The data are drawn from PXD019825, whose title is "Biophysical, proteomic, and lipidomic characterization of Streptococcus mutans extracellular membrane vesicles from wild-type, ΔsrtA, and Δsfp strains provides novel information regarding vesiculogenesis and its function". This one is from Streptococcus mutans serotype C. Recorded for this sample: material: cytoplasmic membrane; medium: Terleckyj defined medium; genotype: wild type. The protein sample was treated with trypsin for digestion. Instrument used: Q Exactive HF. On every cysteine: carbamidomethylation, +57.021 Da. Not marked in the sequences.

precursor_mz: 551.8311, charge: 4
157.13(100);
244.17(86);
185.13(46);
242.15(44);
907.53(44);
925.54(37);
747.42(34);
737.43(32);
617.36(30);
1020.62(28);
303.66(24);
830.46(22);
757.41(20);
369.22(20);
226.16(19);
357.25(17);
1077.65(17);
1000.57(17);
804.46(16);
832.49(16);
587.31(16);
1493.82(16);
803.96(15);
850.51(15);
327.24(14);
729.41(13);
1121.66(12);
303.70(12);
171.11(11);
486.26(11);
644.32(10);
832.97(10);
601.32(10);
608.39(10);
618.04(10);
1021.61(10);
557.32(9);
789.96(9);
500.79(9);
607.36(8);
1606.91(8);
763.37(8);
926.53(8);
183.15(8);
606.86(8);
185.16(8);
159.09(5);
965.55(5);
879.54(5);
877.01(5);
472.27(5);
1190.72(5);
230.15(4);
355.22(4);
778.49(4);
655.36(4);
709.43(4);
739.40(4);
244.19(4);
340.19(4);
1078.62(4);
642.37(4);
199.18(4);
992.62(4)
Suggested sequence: ALGLPIRLQELGLTKEDIPK - 99%
Modified residues: none
Molecular formula: C100H174N26O29
Intensity explained: 53%
Cleavages seen: 12 of 19
Organism: Streptococcus mutans
Neutral mass: 2203.295 Da
Order not fixed by the main ion series: A1-L2, I6-E10, G12-L13, P19-K20
Ion assignments:
157.13(100) = a(2);
244.17(86) = y(2);
185.13(46) = b(2);
242.15(44) = b(3);
907.53(44) = ?;
925.54(37) = y(16)^2+;
747.42(34) = ?;
737.43(32) = internal-PIRLQE;
617.36(30) = y(16)^3+;
1020.62(28) = ?;
303.66(24) = ?;
830.46(22) = y(7);
757.41(20) = ?;
369.22(20) = ?;
226.16(19) = y(2)-H2O;
357.25(17) = y(3);
1077.65(17) = ?;
1000.57(17) = y(9);
804.46(16) = ?;
832.49(16) = ?;
587.31(16) = ?;
1493.82(16) = ?;
803.96(15) = ?;
850.51(15) = ?;
327.24(14) = ?;
729.41(13) = y(6);
1121.66(12) = ?;
303.70(12) = ?;
171.11(11) = internal-LG;
486.26(11) = internal-KEDI;
644.32(10) = ?;
832.97(10) = ?;
601.32(10) = y(5);
608.39(10) = internal-PIRLQ;
618.04(10) = ?;
1021.61(10) = ?;
557.32(9) = y(10)^2+;
789.96(9) = ?;
500.79(9) = y(9)^2+;
607.36(8) = ?;
1606.91(8) = ?;
763.37(8) = ?;
926.53(8) = y(8)-NH3;
183.15(8) = ?;
606.86(8) = ?;
185.16(8) = ?;
159.09(5) = ?;
965.55(5) = ?;
879.54(5) = ?;
877.01(5) = y(15)^2+;
472.27(5) = y(4);
1190.72(5) = ?;
230.15(4) = internal-TK;
355.22(4) = ?;
778.49(4) = ?;
655.36(4) = ?;
709.43(4) = ?;
739.40(4) = ?;
244.19(4) = ?;
340.19(4) = ?;
1078.62(4) = ?;
642.37(4) = ?;
199.18(4) = ?;
992.62(4) = ?